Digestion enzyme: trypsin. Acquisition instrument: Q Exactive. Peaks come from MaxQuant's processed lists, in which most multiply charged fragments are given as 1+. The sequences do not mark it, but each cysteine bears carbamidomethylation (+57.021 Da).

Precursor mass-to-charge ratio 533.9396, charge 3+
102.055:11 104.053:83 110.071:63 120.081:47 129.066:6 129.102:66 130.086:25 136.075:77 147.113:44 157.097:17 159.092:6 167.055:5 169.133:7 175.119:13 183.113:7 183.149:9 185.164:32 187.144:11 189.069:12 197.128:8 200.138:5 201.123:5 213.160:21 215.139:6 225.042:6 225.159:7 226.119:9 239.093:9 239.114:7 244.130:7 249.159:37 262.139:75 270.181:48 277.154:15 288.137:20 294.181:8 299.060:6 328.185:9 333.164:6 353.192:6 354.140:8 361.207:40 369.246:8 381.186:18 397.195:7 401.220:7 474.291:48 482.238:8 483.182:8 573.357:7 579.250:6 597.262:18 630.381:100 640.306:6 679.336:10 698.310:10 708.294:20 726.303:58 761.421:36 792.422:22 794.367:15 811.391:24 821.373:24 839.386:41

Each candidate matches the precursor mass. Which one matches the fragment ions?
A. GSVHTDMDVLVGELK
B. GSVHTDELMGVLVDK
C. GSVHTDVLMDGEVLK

B; GSVHTDELMGVLVDK. Matches among the b and y ions: 5 for A, 13 for B and 5 for C.

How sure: 0.99
Peak labels: 102.055 = immonium E; 104.053 = immonium M; 110.071 = immonium H; 129.102 = y1-H2O; 130.086 = y1-NH3; 147.113 = y1; 157.097 = int. GV; 185.164 = int. VL-CO; 189.069 = int. MG; 213.160 = int. VL; 226.119 = b3-H2O; 239.114 = int. HT; 244.130 = b3; 262.139 = y2; 270.181 = int. GVL; 288.137 = int. MGV; 328.185 = int. LVD; 353.192 = a4; 354.140 = int. HTD; 361.207 = y3; 369.246 = int. GVLV; 381.186 = b4; 401.220 = int. LMGV; 474.291 = y4; 482.238 = b5; 483.182 = int. HTDE; 573.357 = y5; 579.250 = b6-H2O; 597.262 = b6; 630.381 = y6; 698.310 = a7; 708.294 = b7-H2O; 726.303 = b7; 761.421 = y7; 811.391 = a8; 821.373 = b8-H2O; 839.386 = b8